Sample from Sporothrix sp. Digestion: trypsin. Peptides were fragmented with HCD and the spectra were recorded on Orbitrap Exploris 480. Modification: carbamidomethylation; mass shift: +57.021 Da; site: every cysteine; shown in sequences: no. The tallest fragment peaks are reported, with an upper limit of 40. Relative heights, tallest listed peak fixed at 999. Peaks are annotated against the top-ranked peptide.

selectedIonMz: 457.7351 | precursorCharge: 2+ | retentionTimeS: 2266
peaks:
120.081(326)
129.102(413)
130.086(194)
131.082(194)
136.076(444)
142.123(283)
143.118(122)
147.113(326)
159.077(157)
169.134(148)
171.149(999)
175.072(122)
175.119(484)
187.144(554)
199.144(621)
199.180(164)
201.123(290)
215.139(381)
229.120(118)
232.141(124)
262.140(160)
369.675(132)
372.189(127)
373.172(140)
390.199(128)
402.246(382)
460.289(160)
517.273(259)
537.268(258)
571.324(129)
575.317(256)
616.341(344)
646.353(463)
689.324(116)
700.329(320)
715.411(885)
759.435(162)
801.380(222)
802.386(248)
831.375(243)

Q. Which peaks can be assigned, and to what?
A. {"147.11": "y1", "262.14": "y2", "390.20": "y3", "537.27": "y4", "700.33": "y5", "801.38": "y6", "215.14": "b2", "129.10": "y1-H2O", "130.09": "y1-NH3", "372.19": "y3-H2O", "373.17": "y3-NH3", "187.14": "a2", "120.08": "Imm-F", "136.08": "Imm-Y"}

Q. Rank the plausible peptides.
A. LTYFQDK
Confidence: 99%
Apparently also in the isolation window: VVVVDVGAR [z=2] - y1 175.12, b2 199.14, y4 402.25, y5 517.27, y6 616.34, y7 715.41